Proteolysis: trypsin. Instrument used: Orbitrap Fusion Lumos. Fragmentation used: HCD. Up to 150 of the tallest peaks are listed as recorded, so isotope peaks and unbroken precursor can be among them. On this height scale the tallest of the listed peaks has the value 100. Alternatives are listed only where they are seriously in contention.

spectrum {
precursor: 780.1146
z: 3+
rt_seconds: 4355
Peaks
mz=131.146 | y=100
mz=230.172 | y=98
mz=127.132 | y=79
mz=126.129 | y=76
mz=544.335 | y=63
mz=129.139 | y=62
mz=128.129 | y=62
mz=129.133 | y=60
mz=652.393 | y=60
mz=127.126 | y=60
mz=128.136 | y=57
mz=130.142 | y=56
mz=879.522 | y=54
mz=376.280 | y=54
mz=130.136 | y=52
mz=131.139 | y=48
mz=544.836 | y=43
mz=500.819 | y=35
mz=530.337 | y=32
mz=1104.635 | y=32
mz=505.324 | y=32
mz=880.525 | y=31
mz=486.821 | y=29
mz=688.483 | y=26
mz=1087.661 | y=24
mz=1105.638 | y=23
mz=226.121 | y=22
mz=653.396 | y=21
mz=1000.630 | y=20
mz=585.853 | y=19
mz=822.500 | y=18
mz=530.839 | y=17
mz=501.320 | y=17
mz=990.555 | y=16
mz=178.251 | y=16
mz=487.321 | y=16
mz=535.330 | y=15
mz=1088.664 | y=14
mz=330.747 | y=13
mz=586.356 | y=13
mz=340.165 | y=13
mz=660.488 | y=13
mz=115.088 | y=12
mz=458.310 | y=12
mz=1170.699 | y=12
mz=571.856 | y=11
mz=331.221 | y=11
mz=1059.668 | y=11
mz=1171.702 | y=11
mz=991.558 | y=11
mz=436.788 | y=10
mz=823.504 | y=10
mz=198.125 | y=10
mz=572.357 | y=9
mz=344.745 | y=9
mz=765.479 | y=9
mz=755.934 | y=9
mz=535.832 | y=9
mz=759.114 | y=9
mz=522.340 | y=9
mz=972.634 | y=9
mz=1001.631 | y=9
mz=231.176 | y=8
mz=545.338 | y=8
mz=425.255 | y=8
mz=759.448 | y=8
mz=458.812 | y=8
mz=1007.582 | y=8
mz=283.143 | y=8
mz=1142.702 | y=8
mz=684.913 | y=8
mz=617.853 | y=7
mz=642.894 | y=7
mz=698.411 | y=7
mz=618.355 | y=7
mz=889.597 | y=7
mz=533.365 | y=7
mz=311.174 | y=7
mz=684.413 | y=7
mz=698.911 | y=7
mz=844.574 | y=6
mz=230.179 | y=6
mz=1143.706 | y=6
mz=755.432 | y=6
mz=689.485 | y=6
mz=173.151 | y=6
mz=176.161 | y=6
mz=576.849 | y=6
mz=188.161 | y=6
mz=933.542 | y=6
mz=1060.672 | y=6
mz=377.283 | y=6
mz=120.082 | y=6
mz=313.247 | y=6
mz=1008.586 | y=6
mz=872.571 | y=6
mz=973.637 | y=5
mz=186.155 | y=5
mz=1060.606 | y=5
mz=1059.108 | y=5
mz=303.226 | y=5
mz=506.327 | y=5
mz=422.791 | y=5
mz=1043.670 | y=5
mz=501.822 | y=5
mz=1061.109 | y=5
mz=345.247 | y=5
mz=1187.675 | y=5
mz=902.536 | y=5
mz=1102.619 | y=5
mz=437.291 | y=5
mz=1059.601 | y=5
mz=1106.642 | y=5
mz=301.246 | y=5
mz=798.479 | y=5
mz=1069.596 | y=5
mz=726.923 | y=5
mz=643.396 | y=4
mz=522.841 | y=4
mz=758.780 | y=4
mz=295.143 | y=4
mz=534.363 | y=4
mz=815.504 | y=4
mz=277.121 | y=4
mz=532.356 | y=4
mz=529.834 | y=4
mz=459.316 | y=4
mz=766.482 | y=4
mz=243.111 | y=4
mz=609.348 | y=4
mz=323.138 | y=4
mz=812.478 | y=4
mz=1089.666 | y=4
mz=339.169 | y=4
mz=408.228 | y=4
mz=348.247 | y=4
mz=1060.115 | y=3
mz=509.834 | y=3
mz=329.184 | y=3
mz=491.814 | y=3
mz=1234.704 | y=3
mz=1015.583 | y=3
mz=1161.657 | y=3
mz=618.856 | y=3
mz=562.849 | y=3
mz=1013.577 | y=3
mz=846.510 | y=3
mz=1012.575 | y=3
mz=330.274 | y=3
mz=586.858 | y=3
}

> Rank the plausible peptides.
[+229.1629]-TK[+229.1629]PSQSM[+15.9949]PQGGIFEK[+229.1629]
Certainty: 0.99

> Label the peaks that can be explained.
120.082: immonium F
126.129: tag reporter
127.126: tag reporter
127.132: tag reporter
128.129: tag reporter
128.136: tag reporter
129.133: tag reporter
129.139: tag reporter
130.136: tag reporter
130.142: tag reporter
131.139: tag reporter
131.146: tag reporter
198.125: internal-PQ-28
226.121: internal-PQ
230.172: tag ion
231.176: tag ion M+1
243.111: internal-QGG
277.121: internal-FE
283.143: internal-PQG
303.226: a1
331.221: b1
340.165: internal-PQGG
344.745: b2^2
345.247: b2^2 M+1
376.280: y1
377.283: y1 M+1
436.788: b4^2
437.291: b4^2 M+1
491.814: b5-18^2
500.819: b5^2
501.320: b5^2 M+1
501.822: b5^2 M+2
505.324: y2
506.327: y2 M+1
535.330: b6-18^2
535.832: b6-18^2 M+1
544.335: b6^2
544.836: b6^2 M+1
545.338: b6^2 M+2
617.853: b7^2
618.355: b7^2 M+1
618.856: b7^2 M+2
652.393: y3
653.396: y3 M+1
660.488: a2
688.483: b2
689.485: b2 M+1
758.780: parent-64^3
759.114: parent-64^3 M+1
759.448: parent-64^3 M+2
765.479: y4
766.482: y4 M+1
822.500: y5
823.504: y5 M+1
844.574: a4
872.571: b4
879.522: y6
880.525: y6 M+1
972.634: a5
973.637: a5 M+1
990.555: y7-17
991.558: y7-17 M+1
1000.630: b5
1001.631: b5 M+1
1007.582: y7
1008.586: y7 M+1
1059.668: a6
1060.672: a6 M+1
1087.661: b6
1088.664: b6 M+1
1089.666: b6 M+2
1104.635: y8
1105.638: y8 M+1
1106.642: y8 M+2
1170.699: b7-64
1171.702: b7-64 M+1
1187.675: y9-64
1234.704: b7